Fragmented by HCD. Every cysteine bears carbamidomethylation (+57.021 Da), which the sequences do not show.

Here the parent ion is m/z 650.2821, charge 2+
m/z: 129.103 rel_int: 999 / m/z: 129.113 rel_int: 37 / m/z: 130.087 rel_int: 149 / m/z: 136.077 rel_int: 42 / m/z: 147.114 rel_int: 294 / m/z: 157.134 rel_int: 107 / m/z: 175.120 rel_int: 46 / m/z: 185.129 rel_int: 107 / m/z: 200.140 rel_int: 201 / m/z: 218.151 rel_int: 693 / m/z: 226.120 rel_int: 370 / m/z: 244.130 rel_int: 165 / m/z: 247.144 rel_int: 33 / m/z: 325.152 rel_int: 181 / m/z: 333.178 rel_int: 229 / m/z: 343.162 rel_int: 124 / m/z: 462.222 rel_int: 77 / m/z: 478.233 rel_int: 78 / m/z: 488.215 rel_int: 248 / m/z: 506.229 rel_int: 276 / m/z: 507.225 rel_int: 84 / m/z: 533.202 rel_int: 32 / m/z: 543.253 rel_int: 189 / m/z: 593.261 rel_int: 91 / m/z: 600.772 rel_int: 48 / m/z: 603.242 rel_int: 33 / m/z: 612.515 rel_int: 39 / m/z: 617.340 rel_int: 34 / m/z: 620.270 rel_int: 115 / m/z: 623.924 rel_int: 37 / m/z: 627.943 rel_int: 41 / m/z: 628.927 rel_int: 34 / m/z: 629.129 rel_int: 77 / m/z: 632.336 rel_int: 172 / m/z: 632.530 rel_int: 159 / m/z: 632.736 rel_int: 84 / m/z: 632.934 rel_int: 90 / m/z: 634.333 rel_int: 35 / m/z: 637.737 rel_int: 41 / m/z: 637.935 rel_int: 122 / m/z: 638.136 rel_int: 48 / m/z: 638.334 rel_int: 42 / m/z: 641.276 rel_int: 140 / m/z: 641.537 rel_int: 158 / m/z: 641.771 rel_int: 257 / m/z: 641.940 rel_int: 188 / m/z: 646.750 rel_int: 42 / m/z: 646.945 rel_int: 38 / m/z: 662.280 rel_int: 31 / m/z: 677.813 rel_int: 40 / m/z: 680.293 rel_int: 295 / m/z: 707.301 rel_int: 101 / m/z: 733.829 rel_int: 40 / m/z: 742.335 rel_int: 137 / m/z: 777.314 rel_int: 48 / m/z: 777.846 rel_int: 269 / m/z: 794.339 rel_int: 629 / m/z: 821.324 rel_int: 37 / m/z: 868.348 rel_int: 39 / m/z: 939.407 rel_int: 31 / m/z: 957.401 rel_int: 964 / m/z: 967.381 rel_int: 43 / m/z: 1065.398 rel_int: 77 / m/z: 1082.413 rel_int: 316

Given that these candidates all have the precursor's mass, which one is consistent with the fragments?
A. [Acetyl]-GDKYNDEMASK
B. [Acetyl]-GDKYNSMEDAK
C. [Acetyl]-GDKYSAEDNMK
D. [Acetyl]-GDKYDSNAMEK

[Acetyl]-GDKYNSMEDAK, listed as B. A count of matched b and y ions gives 9 for A, 16 for B, 10 for C and 8 for D.

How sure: confident, 99%
Matched peaks: 147.114: y1, 218.151: y2, 333.178: y3, 462.222: y4, 593.261: y5, 680.293: y6, 794.339: y7, 957.401: y8, 543.253: y9++, 600.772: y10++, 343.162: b3, 506.229: b4, 620.270: b5, 707.301: b6, 967.381: b8, 1082.413: b9, 129.103: y1-H2O, 130.087: y1-NH3, 200.140: y2-H2O, 662.280: y6-H2O, 777.314: y7-NH3, 325.152: b3-H2O, 488.215: b4-H2O, 603.242: b5-NH3, 821.324: b7-NH3, 533.202: b9-NH3++, 478.233: a4, 641.276: precursor-H2O++, 641.771: precursor-NH3++, 244.130: int. DK, 136.077: imm(Y)